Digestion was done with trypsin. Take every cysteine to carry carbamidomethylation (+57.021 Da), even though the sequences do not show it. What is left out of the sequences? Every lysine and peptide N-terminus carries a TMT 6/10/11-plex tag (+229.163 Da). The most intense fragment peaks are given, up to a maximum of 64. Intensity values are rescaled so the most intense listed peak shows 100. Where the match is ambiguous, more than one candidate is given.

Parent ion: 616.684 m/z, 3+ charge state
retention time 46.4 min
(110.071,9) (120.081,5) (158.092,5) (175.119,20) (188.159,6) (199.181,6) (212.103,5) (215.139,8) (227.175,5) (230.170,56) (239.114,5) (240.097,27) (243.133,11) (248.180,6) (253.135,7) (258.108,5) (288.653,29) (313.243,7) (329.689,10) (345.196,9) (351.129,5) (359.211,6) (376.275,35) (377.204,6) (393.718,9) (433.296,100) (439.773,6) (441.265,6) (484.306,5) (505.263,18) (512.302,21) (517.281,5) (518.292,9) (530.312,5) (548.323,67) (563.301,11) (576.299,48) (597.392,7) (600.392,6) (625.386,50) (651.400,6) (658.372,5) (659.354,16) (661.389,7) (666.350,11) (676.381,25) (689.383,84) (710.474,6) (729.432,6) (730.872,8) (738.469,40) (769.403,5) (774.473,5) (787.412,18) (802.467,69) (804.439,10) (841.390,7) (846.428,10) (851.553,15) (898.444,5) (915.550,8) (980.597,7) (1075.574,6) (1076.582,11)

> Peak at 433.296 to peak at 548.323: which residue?
Measured gap 115.027 versus residue mass 115.027: a match to aspartate (D).

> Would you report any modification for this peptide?
Yes, the peptide carries oxidation on M1.

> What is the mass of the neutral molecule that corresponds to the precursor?
Mass (neutral) 1847.030 Da, computed as (m/z − 1.00728) × 3.

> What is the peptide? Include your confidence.
M[Oxidation]QALLLEQQDGK (confidence 90%); M[Oxidation]QALILEQQDGK (confidence 10%)
The I/L forms fit the peaks equally well.

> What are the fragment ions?
199.181 (int(LL-CO)), 215.139 (int(LE-CO)), 227.175 (int(LL)), 230.170 (intact tag), 240.097 (int(EQ-H2O)), 243.133 (int(LE)), 258.108 (int(EQ)), 329.689 (y4-H2O^2), 376.275 (y1), 377.204 (b1), 393.718 (y5-H2O^2), 433.296 (y2), 441.265 (b2-CH4SO), 505.263 (b2), 512.302 (b3-CH4SO), 530.312 (y3-H2O), 548.323 (y3), 576.299 (b3), 625.386 (b4-CH4SO), 658.372 (y4-H2O), 659.354 (y4-NH3), 661.389 (a4), 676.381 (y4), 689.383 (b4), 738.469 (b5-CH4SO), 774.473 (a5), 787.412 (y5-NH3), 802.467 (b5), 804.439 (y5), 851.553 (b6-CH4SO), 915.550 (b6), 980.597 (b7-CH4SO)

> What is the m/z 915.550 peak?
It is b6 at m/z 915.550: the first 6 residues (MQALLL), charge 1+.

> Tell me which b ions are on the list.
b1, b2, b3, b4, b5 and b6.

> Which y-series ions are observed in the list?
y1, y2, y3, y4 and y5.